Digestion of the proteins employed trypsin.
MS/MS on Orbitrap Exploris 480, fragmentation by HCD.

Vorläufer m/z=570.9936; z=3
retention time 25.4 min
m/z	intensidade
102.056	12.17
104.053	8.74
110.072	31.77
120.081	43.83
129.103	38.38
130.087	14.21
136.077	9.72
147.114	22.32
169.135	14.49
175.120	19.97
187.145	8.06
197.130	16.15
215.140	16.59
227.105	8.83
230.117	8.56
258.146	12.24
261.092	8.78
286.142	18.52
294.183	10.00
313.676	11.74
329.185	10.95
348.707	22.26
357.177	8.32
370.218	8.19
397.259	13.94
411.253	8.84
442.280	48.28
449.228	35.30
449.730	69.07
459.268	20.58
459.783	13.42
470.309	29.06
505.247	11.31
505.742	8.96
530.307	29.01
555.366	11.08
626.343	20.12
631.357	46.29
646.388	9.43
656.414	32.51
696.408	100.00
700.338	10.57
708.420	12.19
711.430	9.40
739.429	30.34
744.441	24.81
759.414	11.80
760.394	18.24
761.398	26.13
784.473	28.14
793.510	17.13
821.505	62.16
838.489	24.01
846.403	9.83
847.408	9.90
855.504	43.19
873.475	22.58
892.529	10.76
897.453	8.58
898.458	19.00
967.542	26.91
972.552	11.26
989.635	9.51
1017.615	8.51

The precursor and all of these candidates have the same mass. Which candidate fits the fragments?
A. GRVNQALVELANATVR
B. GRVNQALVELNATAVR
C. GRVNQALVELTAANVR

C, namely GRVNQALVELTAANVR. b and y ion matches: 11 for A, 11 for B and 13 for C.

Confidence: 99%
Identified fragments: Imm-E (102.06), y1 (175.12), b6^2 (313.68), b7^2 (370.22), y4 (459.27), y5 (530.31), b6 (626.34), y6 (631.36), a7 (711.43), b7 (739.43), y7 (744.44), b8 (838.49), y8 (873.48), b9 (967.54), y9 (972.55)